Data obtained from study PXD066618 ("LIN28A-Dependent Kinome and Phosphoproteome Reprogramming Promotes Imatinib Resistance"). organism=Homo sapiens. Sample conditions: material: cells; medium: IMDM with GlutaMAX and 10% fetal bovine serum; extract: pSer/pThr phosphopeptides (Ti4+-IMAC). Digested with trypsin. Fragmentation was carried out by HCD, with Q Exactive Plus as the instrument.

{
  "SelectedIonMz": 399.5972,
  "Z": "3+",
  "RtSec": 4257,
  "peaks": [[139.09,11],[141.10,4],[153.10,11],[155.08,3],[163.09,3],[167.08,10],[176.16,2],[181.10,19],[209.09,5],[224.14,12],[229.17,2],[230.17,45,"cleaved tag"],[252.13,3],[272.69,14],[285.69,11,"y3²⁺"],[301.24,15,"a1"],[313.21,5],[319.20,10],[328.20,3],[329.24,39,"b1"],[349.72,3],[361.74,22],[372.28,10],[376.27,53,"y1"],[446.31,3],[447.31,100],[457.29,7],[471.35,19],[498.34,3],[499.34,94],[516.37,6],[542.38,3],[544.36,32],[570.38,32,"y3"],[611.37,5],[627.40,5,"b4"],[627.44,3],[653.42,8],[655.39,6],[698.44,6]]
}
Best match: [+229.1629]-VIANPPK[+229.1629]
Match confidence: 0.70
Other contenders: anything else - 0.30